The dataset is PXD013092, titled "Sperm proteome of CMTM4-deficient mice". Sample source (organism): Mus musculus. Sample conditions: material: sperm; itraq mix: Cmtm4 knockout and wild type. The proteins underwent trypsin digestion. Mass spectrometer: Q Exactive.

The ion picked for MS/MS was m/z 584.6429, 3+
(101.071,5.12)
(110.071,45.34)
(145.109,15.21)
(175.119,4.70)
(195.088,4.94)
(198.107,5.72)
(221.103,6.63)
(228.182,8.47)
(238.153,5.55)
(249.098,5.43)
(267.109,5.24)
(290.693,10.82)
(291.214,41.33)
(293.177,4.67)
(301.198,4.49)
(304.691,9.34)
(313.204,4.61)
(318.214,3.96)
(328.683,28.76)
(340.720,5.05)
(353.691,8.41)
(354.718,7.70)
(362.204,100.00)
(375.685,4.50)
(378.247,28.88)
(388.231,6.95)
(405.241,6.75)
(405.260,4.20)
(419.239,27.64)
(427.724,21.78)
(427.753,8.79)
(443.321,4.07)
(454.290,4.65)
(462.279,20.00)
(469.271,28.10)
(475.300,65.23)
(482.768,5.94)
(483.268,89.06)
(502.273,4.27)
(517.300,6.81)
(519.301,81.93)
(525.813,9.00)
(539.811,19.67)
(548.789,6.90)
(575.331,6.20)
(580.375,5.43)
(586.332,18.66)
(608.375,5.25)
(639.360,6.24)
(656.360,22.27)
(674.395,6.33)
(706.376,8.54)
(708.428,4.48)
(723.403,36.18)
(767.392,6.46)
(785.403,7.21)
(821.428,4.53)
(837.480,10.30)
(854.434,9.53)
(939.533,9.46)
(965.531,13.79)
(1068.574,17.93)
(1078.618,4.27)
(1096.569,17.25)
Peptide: (itraq4)-RGIHDMLEHGGNK(itraq4)
Chance of being right: 0.99
Elemental formula: C68[13C]6H122N24[15N]2O21S
Bonds covered: 9 of 12
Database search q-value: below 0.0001
Observed mass: 1750.907 Da
Fragment ions: 110.071 [imm. H]; 145.109 [whole tag]; 195.088 [internal HG]; 249.098 [internal EH-H2O]; 267.109 [internal EH]; 291.214 [y1]; 304.691 [b4++]; 328.683 [y5++]; 353.691 [b5-NH3++]; 362.204 [b5++]; 388.231 [y2-NH3]; 405.260 [y2]; 427.724 [b6++]; 443.321 [a3]; 454.290 [b3-NH3]; 462.279 [y3]; 502.273 [y4-NH3]; 519.301 [y4]; 548.789 [b8++]; 608.375 [b4]; 656.360 [y5]; 706.376 [b5-NH3]; 723.403 [b5]; 767.392 [y6-H2O]; 785.403 [y6]; 854.434 [b6]; 1068.574 [a8]; 1096.569 [b8]